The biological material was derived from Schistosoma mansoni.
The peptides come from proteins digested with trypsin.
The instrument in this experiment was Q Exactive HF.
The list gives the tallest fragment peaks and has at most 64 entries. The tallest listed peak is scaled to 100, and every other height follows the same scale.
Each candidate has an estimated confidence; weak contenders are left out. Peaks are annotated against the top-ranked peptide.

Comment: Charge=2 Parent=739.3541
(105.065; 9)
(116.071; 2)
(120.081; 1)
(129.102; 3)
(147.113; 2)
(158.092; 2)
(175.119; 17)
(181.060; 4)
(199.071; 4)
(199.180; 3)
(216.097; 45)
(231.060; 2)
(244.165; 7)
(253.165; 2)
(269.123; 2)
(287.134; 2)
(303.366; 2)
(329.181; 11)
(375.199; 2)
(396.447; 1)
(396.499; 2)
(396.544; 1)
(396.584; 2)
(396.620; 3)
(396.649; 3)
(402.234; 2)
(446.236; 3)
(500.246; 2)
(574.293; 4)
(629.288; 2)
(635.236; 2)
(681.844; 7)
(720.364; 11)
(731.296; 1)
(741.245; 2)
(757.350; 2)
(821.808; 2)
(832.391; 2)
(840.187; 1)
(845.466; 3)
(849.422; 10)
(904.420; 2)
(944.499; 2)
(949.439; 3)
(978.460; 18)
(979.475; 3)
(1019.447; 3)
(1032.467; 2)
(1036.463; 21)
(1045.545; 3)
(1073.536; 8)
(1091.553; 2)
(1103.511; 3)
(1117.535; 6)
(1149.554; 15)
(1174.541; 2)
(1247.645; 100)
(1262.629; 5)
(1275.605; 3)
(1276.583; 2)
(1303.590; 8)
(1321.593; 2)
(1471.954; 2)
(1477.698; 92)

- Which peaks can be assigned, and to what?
  175.12: y1, 375.20: y3, 446.24: y4, 574.29: y5, 849.42: y7, 978.46: y8, 1247.65: y10, 681.84: y11++, 231.06: b2, 500.25: b4, 629.29: b5, 757.35: b6, 904.42: b7, 1032.47: b8, 1103.51: b9, 1174.54: b10, 1303.59: b11, 158.09: y1-NH3, 287.13: y2-NH3, 832.39: y7-NH3, 1117.54: y9-NH3, 1477.70: prec, 120.08: imm(F)

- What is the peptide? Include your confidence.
  DDLREQFQAAER (confident)

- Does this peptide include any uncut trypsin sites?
  1 skipped, after R4.

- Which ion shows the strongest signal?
  m/z 1247.645 is assigned as y10, that is, the last 10 residues (LREQFQAAER), charge 1+.